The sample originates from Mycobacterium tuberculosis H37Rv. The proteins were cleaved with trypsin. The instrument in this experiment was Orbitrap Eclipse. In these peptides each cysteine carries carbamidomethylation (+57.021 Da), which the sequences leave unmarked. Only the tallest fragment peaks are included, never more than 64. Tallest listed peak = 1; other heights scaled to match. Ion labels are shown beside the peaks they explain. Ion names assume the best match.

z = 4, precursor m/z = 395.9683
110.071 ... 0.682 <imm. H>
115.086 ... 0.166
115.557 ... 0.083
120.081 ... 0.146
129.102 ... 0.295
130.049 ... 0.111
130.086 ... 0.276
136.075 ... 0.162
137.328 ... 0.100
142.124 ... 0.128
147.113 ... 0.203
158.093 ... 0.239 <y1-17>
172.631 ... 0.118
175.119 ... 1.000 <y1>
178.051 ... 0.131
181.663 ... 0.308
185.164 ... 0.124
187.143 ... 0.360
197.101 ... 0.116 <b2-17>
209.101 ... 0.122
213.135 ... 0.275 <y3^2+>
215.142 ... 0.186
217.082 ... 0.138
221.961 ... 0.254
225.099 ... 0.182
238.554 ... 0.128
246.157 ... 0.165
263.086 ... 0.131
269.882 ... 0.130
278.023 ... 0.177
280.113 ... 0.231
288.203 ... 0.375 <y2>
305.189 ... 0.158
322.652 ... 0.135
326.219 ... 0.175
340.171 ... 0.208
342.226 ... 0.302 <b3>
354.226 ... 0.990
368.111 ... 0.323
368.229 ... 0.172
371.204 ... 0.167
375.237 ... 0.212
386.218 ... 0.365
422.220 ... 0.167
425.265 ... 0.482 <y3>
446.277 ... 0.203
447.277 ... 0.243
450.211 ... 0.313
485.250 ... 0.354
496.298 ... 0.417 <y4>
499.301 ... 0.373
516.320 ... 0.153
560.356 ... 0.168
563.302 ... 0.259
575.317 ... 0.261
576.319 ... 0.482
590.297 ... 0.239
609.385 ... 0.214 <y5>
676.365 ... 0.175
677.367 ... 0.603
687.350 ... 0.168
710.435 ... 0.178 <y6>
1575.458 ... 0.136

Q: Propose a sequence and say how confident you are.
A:
* GRKPTDSETLAHIR: very high, 99%